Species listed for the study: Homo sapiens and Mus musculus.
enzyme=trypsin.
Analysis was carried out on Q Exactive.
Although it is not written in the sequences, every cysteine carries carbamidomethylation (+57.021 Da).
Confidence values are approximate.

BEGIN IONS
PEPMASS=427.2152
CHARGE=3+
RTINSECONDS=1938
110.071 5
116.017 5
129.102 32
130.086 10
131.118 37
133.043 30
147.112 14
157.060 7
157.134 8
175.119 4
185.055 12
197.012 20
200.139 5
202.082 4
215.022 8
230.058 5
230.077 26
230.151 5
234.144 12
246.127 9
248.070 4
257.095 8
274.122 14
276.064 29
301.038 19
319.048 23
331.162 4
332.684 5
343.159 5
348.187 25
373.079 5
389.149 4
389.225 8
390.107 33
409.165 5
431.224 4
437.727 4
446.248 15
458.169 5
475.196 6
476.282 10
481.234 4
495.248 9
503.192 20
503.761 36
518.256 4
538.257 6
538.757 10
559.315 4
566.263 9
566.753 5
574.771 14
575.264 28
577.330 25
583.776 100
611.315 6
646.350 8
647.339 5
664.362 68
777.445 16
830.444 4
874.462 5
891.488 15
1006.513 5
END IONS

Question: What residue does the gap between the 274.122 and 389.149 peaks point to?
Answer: Measured gap 115.027 versus residue mass 115.027: a match to aspartate (D).

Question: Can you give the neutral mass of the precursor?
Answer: M = (m/z − 1.00728) × 3 = 1278.624 Da.

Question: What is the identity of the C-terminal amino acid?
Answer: Lysine, written K.

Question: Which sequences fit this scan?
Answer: LCDNLSTKNSK
ID confidence: high

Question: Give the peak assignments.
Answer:
| m/z | ion |
|---|---|
| 583.78 | y10(2+) |
| 664.36 | y6 |
| 503.76 | y9(2+) |
| 390.11 | internal CDN |
| 129.10 | y1-18 |
| 133.04 | immonium C(cam) |
| 276.06 | internal CD |
| 575.26 | y10-17(2+) |
| 230.08 | internal DN |
| 577.33 | y5 |
| 348.19 | y3 |
| 503.19 | b4 |
| 777.45 | y7 |
| 446.25 | y8(2+) |
| 891.49 | y8 |
| 274.12 | b2 |
| 147.11 | y1 |
| 574.77 | y10-18(2+) |
| 234.14 | y2 |
| 476.28 | y4 |
| 130.09 | y1-17 |
| 495.25 | y9-17(2+) |
| 246.13 | a2 |
| 389.23 | y7(2+) |
| 646.35 | y6-18 |
| 475.20 | a4 |
| 343.16 | internal DNL |
| 230.15 | internal TK |
| 647.34 | y6-17 |
| 1006.51 | y9 |
| 874.46 | y8-17 |
| 332.68 | y6(2+) |
| 331.16 | y3-17 |
| 559.32 | y5-18 |
| 202.08 | internal NS |
| 248.07 | internal CD-28 |
| 431.22 | internal STKN |
| 389.15 | b3 |

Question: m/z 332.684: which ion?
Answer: What appears at m/z 332.684 is y6(2+), namely the last 6 residues (STKNSK), charge 2+.

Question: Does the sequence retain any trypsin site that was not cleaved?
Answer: The peptide has 1, after K8.

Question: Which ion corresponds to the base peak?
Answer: The peak at m/z 583.776 comes from y10(2+), that is, the last 10 residues (CDNLSTKNSK), charge 2+.

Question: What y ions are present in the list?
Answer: y1, y2, y3, y4, y5, y6, y7, y8, y9 and y10.